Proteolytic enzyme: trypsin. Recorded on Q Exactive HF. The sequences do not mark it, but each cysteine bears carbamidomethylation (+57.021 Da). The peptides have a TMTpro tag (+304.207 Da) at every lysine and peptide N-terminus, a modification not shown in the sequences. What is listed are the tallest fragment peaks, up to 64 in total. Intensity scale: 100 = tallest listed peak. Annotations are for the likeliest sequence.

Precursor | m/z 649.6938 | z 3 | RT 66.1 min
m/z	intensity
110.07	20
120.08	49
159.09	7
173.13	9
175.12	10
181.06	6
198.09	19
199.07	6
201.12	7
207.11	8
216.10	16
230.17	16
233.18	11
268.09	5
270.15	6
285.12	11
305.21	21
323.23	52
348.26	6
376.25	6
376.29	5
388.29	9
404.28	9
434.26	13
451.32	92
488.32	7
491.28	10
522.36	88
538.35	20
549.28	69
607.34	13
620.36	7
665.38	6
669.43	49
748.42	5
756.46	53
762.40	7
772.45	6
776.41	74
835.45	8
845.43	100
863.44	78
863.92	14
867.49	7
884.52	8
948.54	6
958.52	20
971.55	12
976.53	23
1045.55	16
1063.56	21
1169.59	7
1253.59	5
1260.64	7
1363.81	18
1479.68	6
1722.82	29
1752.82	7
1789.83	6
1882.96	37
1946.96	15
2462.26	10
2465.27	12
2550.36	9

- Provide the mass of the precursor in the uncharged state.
  Applying (m/z − 1.00728) × 3 yields 1946.060 Da.

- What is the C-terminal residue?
  K, lysine.

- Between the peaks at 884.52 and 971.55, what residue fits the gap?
  With a residue mass of 87.03, serine (S) matches the gap of 87.03.

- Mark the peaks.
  {"451.32": "y1", "522.36": "y2", "669.43": "y3", "756.46": "y4", "884.52": "y5", "971.55": "y6", "434.26": "b1", "549.28": "b2", "776.41": "b4", "863.44": "b5", "976.53": "b6", "1063.56": "b7", "867.49": "y5-NH3", "845.43": "b5-H2O", "958.52": "b6-H2O", "1045.55": "b7-H2O", "1260.64": "b9-H2O", "620.36": "a3", "748.42": "a4", "835.45": "a5", "948.54": "a6", "173.13": "internal-SL-CO", "198.09": "internal-QS-H2O", "201.12": "internal-SL", "216.10": "internal-QS", "120.08": "imm. F", "305.21": "whole tag"}

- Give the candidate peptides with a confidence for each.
  EDVQSLSQSFAK
Est. probability: 99%